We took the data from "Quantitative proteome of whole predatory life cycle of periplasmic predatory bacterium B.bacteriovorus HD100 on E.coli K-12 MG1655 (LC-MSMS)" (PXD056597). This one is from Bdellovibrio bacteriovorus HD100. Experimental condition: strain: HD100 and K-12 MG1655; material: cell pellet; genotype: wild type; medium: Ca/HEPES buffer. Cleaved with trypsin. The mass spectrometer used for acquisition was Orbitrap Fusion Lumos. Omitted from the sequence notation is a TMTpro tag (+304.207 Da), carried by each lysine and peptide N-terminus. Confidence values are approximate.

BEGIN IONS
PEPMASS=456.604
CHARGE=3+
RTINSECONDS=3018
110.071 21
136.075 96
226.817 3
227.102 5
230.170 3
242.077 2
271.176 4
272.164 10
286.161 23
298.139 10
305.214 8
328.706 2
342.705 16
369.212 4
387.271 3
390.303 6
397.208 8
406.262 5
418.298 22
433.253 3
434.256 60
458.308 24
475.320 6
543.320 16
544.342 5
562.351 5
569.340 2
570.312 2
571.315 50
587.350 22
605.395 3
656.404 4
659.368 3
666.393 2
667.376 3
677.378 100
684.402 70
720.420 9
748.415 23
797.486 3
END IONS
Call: EHLPEAVIR
Confidence: about even, 60%
Other candidates: EHIPEAVIR (less likely, 35%)
Mass alone cannot separate the I and L versions.
Marked peaks (best match): 110.071 = imm H; 227.102 = int(PE); 271.176 = y2-NH3; 286.161 = b2(2+); 298.139 = int(PEA); 305.214 = tag ion; 342.705 = b3(2+); 387.271 = y3; 397.208 = int(PEAV); 406.262 = a1; 434.256 = b1; 458.308 = y4; 543.320 = a2; 569.340 = y5-H2O; 571.315 = b2; 587.350 = y5; 656.404 = a3; 666.393 = b3-H2O; 667.376 = y6-NH3; 684.402 = b3; 797.486 = y7